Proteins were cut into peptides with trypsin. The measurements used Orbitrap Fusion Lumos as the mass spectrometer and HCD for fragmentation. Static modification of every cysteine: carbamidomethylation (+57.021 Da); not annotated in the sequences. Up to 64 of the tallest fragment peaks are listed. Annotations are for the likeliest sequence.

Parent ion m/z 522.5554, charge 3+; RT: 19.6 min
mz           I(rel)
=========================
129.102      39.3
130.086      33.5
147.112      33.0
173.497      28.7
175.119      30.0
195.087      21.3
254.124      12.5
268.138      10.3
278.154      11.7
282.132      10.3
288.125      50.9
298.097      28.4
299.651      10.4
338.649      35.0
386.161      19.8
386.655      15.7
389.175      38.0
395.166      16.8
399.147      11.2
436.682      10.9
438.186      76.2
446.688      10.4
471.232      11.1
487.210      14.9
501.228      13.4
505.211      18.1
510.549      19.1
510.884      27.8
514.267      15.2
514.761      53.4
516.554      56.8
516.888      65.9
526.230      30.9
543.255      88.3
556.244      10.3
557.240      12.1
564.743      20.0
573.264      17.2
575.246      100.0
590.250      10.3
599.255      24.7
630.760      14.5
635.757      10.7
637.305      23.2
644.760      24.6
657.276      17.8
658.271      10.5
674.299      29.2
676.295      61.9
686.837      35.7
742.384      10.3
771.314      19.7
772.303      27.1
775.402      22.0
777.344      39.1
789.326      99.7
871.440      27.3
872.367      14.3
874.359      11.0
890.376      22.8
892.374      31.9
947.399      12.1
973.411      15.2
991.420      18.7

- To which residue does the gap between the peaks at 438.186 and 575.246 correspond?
  The difference is 137.060, which corresponds to histidine (H), residue mass 137.059.

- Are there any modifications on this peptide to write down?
  No, nothing to report.

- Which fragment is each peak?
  {"147.112": "y1", "278.154": "y2", "438.186": "y3", "575.246": "y4", "288.125": "y4++", "676.295": "y5", "338.649": "y5++", "777.344": "y6", "389.175": "y6++", "892.374": "y7", "446.688": "y7++", "543.255": "b4", "674.299": "b5", "789.326": "b6", "395.166": "b6++", "890.376": "b7", "991.420": "b8", "564.743": "b9++", "644.760": "b10++", "129.102": "y1-H2O", "130.086": "y1-NH3", "874.359": "y7-H2O", "526.230": "b4-NH3", "657.276": "b5-NH3", "771.314": "b6-H2O", "772.303": "b6-NH3", "386.161": "b6-H2O++", "386.655": "b6-NH3++", "872.367": "b7-H2O", "436.682": "b7-H2O++", "973.411": "b8-H2O", "487.210": "b8-H2O++", "635.757": "b10-H2O++", "516.554": "precursor-H2O+++", "298.097": "HC internal", "399.147": "THC internal", "516.888": "precursor-H2O+++ isotope"}

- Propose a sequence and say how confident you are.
  QREEMDTTHCMK [0.99]

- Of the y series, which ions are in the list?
  y1, y2, y3, y4, y5, y6 and y7.